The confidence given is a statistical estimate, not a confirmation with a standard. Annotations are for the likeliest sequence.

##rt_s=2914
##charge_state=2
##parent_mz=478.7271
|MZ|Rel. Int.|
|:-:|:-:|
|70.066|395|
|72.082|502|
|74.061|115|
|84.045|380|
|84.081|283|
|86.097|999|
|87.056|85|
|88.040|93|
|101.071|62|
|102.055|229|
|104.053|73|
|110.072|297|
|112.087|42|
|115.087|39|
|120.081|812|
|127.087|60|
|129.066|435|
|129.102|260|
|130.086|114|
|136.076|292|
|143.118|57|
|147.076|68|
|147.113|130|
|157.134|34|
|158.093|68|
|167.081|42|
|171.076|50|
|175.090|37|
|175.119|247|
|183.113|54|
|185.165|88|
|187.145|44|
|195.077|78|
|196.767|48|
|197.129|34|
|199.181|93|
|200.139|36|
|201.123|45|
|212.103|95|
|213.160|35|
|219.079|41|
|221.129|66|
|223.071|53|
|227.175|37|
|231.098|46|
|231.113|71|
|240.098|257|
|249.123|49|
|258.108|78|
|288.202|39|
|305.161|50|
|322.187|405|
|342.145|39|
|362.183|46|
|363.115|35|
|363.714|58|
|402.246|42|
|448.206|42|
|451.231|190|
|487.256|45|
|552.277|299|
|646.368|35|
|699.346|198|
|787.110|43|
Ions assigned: 175.119 y1 +R; 322.187 y2 +F; 451.231 y3 +E; 552.277 y4 +T; 699.346 y5 +F; 258.108 b2 +EQ; 158.093 y1-NH3; 305.161 y2-NH3; 240.098 b2-H2O; 102.055 a1; 74.061 Imm-T; 84.045 Imm-E-H2O; 101.071 Imm-Q; 112.087 Imm-R-NH3; 120.081 Imm-F
Match: EQFTEFR, secure
PTMs: none | Chemical formula: C43H61N11O14 | Calculated monoisotopic mass: 955.4399 Da | Intensity explained: 37% | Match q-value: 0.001

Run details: Sample origin: Dicentrarchus labrax. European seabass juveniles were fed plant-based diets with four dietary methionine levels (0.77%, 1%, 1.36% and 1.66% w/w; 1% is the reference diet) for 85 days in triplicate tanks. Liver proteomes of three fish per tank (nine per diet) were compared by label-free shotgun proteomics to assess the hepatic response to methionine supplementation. Recorded for this sample: material: liver; time: 85 days of feeding. Enzyme: trypsin. Data acquired on Q Exactive.